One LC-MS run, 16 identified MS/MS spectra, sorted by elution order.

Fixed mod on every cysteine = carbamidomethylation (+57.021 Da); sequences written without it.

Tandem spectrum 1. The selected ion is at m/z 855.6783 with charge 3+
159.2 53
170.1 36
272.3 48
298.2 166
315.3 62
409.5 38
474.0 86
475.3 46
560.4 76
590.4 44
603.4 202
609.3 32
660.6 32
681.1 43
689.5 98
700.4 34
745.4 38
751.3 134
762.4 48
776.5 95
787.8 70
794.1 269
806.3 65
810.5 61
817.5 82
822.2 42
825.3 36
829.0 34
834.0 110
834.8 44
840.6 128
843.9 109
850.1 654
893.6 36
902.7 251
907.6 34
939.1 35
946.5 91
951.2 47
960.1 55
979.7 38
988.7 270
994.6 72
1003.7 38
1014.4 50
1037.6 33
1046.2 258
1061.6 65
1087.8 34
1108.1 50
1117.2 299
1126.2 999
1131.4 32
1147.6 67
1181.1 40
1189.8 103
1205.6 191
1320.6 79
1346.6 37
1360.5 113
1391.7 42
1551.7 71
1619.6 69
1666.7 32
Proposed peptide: WKCDGDHDCADGSDEKECKPR (confidence 99%)
Annotated peaks:
- 1126.2: y19++
- 850.1: parent-H2O+++
- 1117.2: y19-H2O++
- 988.7: y17++
- 794.1: y20+++
- 1046.2: y18++
- 902.7: y15++
- 603.4: y10++
- 1205.6: y10
- 298.2: b2-NH3
- 751.3: y19+++
- 1360.5: b11
- 834.0: y14++
- 1189.8: y20++
- 689.5: y5
- 776.5: y13++
- 946.5: y7
- 474.0: y7++
- 817.5: y6
- 1320.6: y11
- 560.4: y4
- 1551.7: y13
- 1619.6: b14
- 1147.6: b19++
- 1061.6: y8
- 315.3: b2
- 810.5: b14++
- 960.1: y16++
- 1014.4: b8
- 272.3: y2
- 762.4: b6
- 475.3: b3
- 590.4: b4
- 1391.7: y12
- 1181.1: y20-H2O++
- 409.5: y6++
- 1003.7: b17++
- 893.6: y15-H2O++
- 939.1: b16++
- 700.4: b12-H2O++
- 1666.7: y14

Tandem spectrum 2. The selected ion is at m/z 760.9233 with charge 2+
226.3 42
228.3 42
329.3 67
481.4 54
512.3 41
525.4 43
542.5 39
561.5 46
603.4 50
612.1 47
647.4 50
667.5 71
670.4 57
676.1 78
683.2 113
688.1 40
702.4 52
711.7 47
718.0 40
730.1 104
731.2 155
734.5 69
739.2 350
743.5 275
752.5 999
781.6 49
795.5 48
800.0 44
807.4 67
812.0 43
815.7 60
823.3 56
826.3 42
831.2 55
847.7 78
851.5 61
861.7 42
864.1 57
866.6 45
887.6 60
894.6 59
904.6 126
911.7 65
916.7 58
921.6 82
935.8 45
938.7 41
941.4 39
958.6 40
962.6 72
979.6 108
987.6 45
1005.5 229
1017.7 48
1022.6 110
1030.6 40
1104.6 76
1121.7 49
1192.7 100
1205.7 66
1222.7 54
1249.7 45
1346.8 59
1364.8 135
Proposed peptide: GLGATVTGGHKGRGPR (confidence 99%)
Annotated peaks:
- 1005.5: y10-NH3
- 904.6: y9-NH3
- 1022.6: y10
- 979.6: b11
- 1192.7: b13
- 921.6: y9
- 1104.6: y11-NH3
- 962.6: b11-NH3
- 807.4: y7
- 329.3: y3
- 1205.7: y12-NH3
- 851.5: b10
- 1346.8: b15
- 670.4: y6
- 1222.7: y12
- 647.4: y13++
- 1121.7: y11
- 612.1: y12++
- 561.5: y11++
- 1249.7: b14
- 228.3: b3

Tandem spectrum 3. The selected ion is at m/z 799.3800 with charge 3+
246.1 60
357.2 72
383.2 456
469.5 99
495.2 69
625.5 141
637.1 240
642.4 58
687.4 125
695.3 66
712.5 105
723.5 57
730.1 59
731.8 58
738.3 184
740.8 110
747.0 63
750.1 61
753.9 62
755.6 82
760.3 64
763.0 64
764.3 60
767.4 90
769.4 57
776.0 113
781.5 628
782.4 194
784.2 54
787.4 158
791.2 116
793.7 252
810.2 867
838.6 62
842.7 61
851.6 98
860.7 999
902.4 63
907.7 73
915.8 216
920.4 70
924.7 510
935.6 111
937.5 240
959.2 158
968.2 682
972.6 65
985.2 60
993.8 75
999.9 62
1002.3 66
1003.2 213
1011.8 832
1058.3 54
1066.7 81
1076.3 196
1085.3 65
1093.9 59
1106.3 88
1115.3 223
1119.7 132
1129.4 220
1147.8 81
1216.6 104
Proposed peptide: TGSESSQTGSTTPSVGTGPTGRTSR (confidence 99%)
Annotated peaks:
- 860.7: y18++ or b19++
- 810.2: y17++
- 1011.8: y21++
- 968.2: y20++
- 781.5: y16++
- 924.7: y19++
- 793.7: parent-H2O+++
- 637.1: y13++
- 1076.3: y22++
- 738.3: y15++
- 959.2: y20-H2O++
- 1119.7: y23++
- 687.4: y14++
- 851.6: b19-H2O++ or y18-H2O++
- 357.2: b4-H2O
- 495.2: y10++
- 695.3: b15-H2O++
- 760.3: b8-H2O
- 246.1: b3

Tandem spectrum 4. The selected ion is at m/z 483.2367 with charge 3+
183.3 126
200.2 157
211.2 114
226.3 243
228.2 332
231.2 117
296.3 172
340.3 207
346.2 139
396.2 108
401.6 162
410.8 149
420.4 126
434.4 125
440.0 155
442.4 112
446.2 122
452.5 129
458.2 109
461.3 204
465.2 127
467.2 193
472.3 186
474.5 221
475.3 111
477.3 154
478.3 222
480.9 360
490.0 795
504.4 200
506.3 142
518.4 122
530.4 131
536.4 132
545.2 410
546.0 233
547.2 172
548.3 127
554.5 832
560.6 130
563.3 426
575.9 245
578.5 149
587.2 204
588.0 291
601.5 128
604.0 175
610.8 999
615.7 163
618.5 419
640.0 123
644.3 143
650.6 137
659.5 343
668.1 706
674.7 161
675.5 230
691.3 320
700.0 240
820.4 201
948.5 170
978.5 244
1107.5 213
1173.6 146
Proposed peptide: LNIEGTEKGNCGR (confidence 99%)
Annotated peaks:
- 610.8: y11++
- 554.5: y10++
- 490.0: y9++
- 668.1: y12++
- 563.3: y5
- 545.2: y5-H2O or y10-H2O++
- 480.9: y9-H2O++
- 228.2: b2
- 691.3: y6
- 978.5: y9
- 1107.5: y10
- 461.3: y8++
- 820.4: y7
- 200.2: a2
- 477.3: parent-H2O+++
- 410.8: y7++
- 506.3: y4
- 346.2: y6++
- 434.4: b8-H2O++

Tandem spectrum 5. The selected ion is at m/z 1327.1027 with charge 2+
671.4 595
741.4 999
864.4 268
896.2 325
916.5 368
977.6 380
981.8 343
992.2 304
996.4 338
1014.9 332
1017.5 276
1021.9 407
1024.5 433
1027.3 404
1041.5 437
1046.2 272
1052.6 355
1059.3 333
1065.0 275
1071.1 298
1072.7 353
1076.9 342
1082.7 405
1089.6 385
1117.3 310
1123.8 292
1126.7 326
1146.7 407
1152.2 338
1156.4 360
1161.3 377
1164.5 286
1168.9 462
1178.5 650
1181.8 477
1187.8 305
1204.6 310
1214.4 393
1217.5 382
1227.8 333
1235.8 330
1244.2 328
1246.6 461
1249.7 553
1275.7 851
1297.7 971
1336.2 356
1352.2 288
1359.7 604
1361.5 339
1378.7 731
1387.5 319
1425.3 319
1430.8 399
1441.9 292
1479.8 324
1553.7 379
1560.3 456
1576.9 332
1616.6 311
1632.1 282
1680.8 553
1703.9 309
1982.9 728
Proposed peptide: MMHRDSTLSSESSQSGSSGPQSLTR (confidence 90%)
Annotated peaks:
- 1275.7: b11
- 1378.7: y14
- 1982.9: y20
- 671.4: b5
- 1041.5: b9-H2O
- 1204.6: y12
- 992.2: y20++

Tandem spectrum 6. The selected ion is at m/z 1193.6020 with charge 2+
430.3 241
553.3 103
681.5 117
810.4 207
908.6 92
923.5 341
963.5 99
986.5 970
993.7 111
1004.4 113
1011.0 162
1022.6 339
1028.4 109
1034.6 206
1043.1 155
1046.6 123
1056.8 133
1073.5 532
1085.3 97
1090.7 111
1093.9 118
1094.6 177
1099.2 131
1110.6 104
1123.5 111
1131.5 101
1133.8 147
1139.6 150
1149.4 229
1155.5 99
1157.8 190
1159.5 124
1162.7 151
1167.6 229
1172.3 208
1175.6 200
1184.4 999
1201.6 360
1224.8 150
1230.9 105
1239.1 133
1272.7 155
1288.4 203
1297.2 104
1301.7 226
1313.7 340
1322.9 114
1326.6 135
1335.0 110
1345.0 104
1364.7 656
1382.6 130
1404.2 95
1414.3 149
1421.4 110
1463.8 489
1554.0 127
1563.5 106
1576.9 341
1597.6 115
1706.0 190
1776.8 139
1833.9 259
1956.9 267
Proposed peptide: AKTDHGAEIVYKSPTVSGDASPR (confidence 99%)
Annotated peaks:
- 1184.4: parent-H2O++
- 986.5: y10
- 1364.7: y13
- 1073.5: y11
- 1463.8: y14
- 1201.6: y12
- 1576.9: y15
- 923.5: b9
- 1313.7: b12
- 1022.6: b10
- 1956.9: b19
- 1833.9: y18
- 430.3: y4
- 1167.6: b11-H2O
- 810.4: b8
- 1034.6: y20-H2O++
- 1706.0: y16
- 1776.8: y17
- 681.5: b7
- 553.3: b5
- 908.6: y18-H2O++

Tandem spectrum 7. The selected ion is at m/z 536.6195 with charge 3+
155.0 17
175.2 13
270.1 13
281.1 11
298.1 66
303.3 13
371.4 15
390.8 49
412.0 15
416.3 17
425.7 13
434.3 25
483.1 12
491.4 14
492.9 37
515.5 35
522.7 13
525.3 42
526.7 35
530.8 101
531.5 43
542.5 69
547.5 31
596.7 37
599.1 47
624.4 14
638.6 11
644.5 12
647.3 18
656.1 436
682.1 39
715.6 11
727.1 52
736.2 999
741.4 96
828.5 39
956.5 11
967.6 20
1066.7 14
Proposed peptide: HCNLVRSPEVLGAR (confidence 99%)
Annotated peaks:
- 736.2: y13++
- 656.1: y12++
- 530.8: parent-H2O+++
- 741.4: y7
- 542.5: y10++
- 298.1: b2
- 727.1: y13-H2O++
- 390.8: b6++
- 599.1: y11++
- 525.3: b4
- 682.1: b12++
- 828.5: y8
- 492.9: y9++
- 596.7: b10++
- 515.5: y5
- 547.5: b9++
- 434.3: b7++
- 967.6: y9-NH3
- 624.4: b5

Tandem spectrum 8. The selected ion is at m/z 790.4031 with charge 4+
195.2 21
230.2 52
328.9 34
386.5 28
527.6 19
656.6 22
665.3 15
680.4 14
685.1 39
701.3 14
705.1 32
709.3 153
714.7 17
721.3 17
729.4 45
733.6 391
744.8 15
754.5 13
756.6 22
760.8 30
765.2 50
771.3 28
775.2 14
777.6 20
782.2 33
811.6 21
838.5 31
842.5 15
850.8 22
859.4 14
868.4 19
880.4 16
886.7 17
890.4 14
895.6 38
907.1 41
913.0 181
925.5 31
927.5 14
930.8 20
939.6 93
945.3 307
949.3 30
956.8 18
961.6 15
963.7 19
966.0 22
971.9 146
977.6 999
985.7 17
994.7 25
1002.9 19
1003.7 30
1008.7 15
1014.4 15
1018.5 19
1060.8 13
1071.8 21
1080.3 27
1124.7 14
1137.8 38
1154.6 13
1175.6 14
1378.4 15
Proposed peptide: TQPPPIRNLHQSNFSLSGAQVDDNNPRR (confidence 99%)
Annotated peaks:
- 977.6: y26+++
- 733.6: b13-H2O++
- 230.2: b2
- 765.2: y14++
- 895.6: y16++
- 328.9: y5++
- 838.5: y15++
- 771.3: y6
- 1071.8: y19++

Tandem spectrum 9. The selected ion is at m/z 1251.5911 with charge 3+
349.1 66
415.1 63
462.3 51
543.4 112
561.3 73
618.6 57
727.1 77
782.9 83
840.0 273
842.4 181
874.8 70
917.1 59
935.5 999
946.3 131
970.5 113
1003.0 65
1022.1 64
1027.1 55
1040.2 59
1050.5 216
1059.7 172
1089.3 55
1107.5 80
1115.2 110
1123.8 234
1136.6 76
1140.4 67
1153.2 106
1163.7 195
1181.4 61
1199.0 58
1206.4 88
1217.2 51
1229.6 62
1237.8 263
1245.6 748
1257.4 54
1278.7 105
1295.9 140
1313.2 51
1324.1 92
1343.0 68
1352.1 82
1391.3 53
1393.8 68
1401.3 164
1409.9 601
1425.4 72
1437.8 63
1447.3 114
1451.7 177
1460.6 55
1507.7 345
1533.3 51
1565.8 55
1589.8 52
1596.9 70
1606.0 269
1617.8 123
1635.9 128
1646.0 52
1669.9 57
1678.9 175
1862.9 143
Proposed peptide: HGGYKPSDQHKTDLNPDNLQGGDDLDPNYVLSSR (confidence 99%)
Annotated peaks:
- 935.5: y8
- 1245.6: parent-H2O+++
- 1409.9: b26++
- 1507.7: y14
- 840.0: b15++
- 1606.0: y29++
- 1123.8: b20++
- 1050.5: y9
- 1163.7: y10
- 842.4: b8
- 1451.7: b13
- 1678.9: b15
- 1059.7: b19++
- 1862.9: y17
- 1295.9: b24++
- 946.3: b17++
- 1635.9: y15
- 1617.8: y15-H2O
- 1447.3: y26-H2O++
- 970.5: b9
- 543.4: b5 or y5-H2O
- 1278.7: y11
- 1324.1: y24++
- 782.9: b14++
- 1352.1: b25++
- 1107.5: b10
- 561.3: y5
- 1393.8: y12
- 349.1: y3
- 1003.0: b18++
- 415.1: b4
- 1669.9: y30++
- 618.6: b11++
- 462.3: y4

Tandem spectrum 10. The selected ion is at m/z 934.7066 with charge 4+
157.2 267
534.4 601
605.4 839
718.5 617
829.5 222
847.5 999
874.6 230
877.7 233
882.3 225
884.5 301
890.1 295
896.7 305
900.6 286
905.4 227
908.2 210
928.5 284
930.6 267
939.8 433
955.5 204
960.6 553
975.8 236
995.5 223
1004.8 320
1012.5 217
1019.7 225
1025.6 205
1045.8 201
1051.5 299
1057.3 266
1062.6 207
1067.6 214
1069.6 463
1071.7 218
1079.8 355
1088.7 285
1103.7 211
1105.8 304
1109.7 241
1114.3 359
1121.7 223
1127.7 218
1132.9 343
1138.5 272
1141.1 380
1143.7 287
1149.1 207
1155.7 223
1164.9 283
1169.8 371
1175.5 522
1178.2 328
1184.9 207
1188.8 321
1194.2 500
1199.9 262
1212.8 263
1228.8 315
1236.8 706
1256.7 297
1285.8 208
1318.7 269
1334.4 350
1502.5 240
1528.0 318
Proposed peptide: NTQNFKPAPAPNTQNYATYREGYNVYGTESVKI (confidence 90%)
Annotated peaks:
- 605.4: b5
- 1069.6: b10
- 939.8: y16++
- 1114.3: y19++
- 1334.4: y23++
- 1178.2: y20++
- 1228.8: y21++
- 896.7: y8
- 930.6: parent-H2O++++
- 1057.3: y18++
- 1109.7: y10
- 1502.5: b26++ or y27++
- 975.8: y17++
- 995.5: y9
- 1285.8: y22++

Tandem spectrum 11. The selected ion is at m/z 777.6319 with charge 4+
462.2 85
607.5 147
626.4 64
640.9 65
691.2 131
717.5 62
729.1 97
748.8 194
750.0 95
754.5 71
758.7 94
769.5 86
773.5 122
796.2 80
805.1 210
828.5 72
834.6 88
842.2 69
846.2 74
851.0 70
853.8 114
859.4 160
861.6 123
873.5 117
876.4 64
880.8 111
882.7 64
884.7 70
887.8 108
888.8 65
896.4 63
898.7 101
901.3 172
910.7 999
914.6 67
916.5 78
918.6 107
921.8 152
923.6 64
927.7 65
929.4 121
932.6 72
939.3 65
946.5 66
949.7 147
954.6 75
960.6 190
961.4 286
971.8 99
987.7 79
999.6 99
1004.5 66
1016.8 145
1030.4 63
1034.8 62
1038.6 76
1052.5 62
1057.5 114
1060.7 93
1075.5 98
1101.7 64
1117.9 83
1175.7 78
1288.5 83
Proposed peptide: TAICSPEDNSLTPLLDENTDHRAATIPR (confidence 99%)
Annotated peaks:
- 805.1: y14++
- 960.6: y17++
- 859.4: y23+++
- 921.8: y8
- 861.6: y15++
- 773.5: parent-H2O++++
- 929.4: b17++
- 1057.5: b10-H2O
- 1075.5: b10
- 1060.7: y19++
- 1117.9: y20++
- 1288.5: y23++
- 626.4: y11++

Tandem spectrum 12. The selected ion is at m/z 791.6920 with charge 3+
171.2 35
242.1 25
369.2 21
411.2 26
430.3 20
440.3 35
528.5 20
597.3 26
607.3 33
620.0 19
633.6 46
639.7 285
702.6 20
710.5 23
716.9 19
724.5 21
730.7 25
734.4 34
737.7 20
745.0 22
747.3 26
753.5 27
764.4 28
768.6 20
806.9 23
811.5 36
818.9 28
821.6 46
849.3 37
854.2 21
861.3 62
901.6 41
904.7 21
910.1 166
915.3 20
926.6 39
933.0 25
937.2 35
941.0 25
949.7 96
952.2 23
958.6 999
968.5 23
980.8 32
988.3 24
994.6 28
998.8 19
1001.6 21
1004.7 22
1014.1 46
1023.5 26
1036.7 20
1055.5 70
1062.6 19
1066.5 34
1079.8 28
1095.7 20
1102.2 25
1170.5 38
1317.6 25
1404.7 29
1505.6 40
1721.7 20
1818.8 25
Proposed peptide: GLASEPPTDTSFDSFSHTSFSR (confidence 99%)
Annotated peaks:
- 958.6: y17++
- 639.7: y17+++
- 910.1: y16++
- 949.7: y17-H2O++
- 1055.5: y9
- 861.3: y15++
- 1014.1: y18-H2O++
- 821.6: y7
- 1505.6: y13
- 1170.5: y10
- 440.3: b5-H2O
- 171.2: b2
- 1066.5: y19++
- 734.4: y6
- 1404.7: y12
- 597.3: y5
- 411.2: y7++
- 1102.2: y20++
- 242.1: b3
- 1317.6: y11
- 1818.8: y16
- 968.5: y8
- 1721.7: y15

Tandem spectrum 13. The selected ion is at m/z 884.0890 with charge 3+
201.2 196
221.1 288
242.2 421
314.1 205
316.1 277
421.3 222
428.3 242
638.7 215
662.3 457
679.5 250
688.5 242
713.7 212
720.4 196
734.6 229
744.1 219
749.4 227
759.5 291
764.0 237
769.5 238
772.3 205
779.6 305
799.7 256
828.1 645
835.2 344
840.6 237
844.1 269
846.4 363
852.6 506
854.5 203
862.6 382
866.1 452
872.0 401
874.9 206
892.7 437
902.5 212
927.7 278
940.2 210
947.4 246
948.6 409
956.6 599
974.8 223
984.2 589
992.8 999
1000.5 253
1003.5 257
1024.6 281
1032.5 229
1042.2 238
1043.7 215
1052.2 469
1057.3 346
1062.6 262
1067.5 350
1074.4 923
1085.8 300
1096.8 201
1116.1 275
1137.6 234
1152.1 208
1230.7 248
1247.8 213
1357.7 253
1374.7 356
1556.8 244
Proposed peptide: LQADPSFSPQRFPNAQQAFVAEDS (confidence 90%)
Annotated peaks:
- 992.8: b18++
- 892.7: b16++
- 242.2: b2
- 846.4: b8
- 1374.7: b12
- 759.5: b7
- 221.1: y2
- 1357.7: b12-NH3
- 428.3: b4
- 421.3: y4
- 854.5: y15++
- 720.4: y7-H2O

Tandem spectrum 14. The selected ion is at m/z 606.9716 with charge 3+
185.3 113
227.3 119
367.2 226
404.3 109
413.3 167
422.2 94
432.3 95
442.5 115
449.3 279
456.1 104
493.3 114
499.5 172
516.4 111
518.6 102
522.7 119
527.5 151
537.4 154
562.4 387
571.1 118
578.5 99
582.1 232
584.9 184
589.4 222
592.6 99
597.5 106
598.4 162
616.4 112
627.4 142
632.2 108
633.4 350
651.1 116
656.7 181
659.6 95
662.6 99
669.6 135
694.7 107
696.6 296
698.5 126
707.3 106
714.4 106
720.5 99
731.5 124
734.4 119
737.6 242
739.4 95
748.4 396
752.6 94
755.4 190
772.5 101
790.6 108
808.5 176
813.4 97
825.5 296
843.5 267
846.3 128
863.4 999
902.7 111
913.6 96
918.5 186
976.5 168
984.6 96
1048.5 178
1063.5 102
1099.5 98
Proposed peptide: QVKSLAESIDDALNCR (confidence 99%)
Annotated peaks:
- 863.4: y7
- 748.4: y6
- 562.4: y4
- 633.4: y5
- 825.5: b8-H2O
- 449.3: y3
- 843.5: b8
- 976.5: y8
- 527.5: b10-H2O++
- 627.4: b6
- 1063.5: y9
- 739.4: b7-NH3
- 422.2: b8++

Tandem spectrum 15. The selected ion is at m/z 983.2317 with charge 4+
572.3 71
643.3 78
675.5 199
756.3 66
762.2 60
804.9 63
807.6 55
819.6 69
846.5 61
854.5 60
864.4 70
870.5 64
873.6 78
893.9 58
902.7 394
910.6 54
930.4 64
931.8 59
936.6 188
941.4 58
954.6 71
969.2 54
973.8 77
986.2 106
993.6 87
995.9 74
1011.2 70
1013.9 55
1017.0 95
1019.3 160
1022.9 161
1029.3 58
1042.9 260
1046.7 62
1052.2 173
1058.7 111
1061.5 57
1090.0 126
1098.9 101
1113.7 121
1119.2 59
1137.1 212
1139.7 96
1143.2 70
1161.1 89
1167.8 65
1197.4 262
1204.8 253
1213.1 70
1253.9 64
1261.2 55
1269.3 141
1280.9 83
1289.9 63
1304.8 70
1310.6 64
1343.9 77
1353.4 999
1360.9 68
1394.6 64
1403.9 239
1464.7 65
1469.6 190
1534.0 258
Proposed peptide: GLFSSDSGIEMTPAESTDINKTLADPIEQMKLEAYK (confidence 90%)
Annotated peaks:
- 1353.4: y24++
- 902.7: y24+++
- 1534.0: y27++
- 1204.8: y21++
- 1403.9: y25++
- 675.5: y11++
- 1469.6: y26++
- 936.6: y25+++
- 1022.9: y27+++
- 1269.3: y22++
- 1139.7: y9
- 1161.1: y20++
- 993.6: b10 or y8-NH3
- 1464.7: y12

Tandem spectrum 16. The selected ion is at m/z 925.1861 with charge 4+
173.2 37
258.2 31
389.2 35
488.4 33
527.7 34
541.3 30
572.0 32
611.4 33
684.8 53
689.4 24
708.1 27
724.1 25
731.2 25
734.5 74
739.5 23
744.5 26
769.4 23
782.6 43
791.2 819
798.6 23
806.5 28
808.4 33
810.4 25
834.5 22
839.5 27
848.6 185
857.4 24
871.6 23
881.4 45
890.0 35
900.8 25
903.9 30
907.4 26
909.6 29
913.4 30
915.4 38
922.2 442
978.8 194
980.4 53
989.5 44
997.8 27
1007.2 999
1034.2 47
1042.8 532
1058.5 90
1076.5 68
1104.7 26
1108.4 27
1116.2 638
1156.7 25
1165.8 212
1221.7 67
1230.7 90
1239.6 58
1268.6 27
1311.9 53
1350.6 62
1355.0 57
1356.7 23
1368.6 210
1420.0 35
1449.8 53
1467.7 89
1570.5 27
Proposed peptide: TVGMVAGDEESYEVFAGLFDPVIEERHNGYNPR (confidence 99%)
Annotated peaks:
- 1007.2: y17++
- 791.2: y13++
- 1116.2: y19++
- 1042.8: y18++
- 922.2: y15++
- 1165.8: y20++
- 1368.6: b13
- 978.8: y16++
- 848.6: y14++
- 1058.5: b11-H2O
- 1467.7: b14
- 1076.5: b11
- 1350.6: b13-H2O
- 1239.6: b12
- 989.5: b10
- 173.2: a2
- 389.2: b4
- 488.4: b5
- 572.0: y9++
- 258.2: b3
- 541.3: b6-H2O
- 1570.5: y27++
- 857.4: y7
- 834.5: b16-H2O++

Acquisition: Species of origin: Pogona vitticeps. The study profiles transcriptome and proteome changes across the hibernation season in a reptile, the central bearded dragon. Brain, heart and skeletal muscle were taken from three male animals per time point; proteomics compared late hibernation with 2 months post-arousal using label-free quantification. Cleaved with trypsin. Data were collected on Orbitrap Fusion Lumos. MS2 resolution: low (0.5 m/z tolerance).